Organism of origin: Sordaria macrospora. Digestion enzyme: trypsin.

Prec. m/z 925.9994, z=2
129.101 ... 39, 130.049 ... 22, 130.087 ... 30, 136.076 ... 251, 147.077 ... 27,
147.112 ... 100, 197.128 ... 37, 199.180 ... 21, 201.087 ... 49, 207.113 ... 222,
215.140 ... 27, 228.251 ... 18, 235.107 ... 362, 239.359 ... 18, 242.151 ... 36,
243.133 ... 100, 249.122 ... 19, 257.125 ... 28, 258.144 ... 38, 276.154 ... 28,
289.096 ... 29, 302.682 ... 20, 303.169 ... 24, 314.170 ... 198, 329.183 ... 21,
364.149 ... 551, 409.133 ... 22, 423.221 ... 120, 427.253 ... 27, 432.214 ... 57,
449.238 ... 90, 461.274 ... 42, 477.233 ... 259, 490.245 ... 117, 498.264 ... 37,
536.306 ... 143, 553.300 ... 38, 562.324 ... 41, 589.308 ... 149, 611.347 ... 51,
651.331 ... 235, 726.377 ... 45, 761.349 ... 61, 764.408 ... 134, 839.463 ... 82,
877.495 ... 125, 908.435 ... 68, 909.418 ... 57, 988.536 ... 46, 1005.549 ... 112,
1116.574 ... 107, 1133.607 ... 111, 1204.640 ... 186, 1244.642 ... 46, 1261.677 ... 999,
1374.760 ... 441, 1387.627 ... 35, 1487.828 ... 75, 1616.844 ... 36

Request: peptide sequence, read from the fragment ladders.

With a charge of 2+, the precursor at m/z 925.9994 amounts to 1849.984 Da as a neutral molecule.

y series read C-terminus first; origin at water plus a proton (19.018):
y1 147.112: +128.094 = K
y2 276.154: +129.042 = E
y3 423.221: +147.067 = F
y4 536.306: +113.085 = L/I
y5 651.331: +115.025 = D
y6 764.408: +113.077 = L/I
y7 877.495: +113.087 = L/I
y8 1005.549: +128.054 = Q
y9 1133.607: +128.058 = Q
y10 1204.640: +71.033 = A
y11 1261.677: +57.037 = G
y12 1374.760: +113.083 = L/I
y13 1487.828: +113.068 = L/I
Last y ion to MH+: 363.16 = a gap that this step does not resolve

b ladder as read from the N-terminus, with a proton (1.007) as the base:
b2 235.107: +234.100 = a gap consistent with A + Y, or F + S, or H + P
b3 364.149: +129.042 = E
b4 477.233: +113.084 = L/I

From these steps alone: {234.100}ELLGAQQLLDLFEK. Read L as L or I.

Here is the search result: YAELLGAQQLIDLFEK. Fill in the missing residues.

234.100 = YA (calculated 234.100)
Calculated mass 1849.983 Da; observed 1849.984 Da.

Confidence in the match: secure, 99%
Peak identities: y1 at 147.112 | y2 at 276.154 | y3 at 423.221 | y4 at 536.306 | y5 at 651.331 | y6 at 764.408 | y7 at 877.495 | y8 at 1005.549 | y9 at 1133.607 | y10 at 1204.640 | y11 at 1261.677 | y12 at 1374.760 | y13 at 1487.828 | b2 at 235.107 | b3 at 364.149 | b4 at 477.233 | y1-H2O at 129.101 | y1-NH3 at 130.087 | y2-H2O at 258.144 | y8-NH3 at 988.536 | y9-NH3 at 1116.574 | y11-NH3 at 1244.642 | a2 at 207.113 | a4 at 449.238 | AE internal at 201.087 | EL-CO internal at 215.140 | QL internal at 242.151 | EL internal at 243.133 | QQ internal at 257.125 | AEL internal at 314.170 | AELL internal at 427.253 | imm. Y at 136.076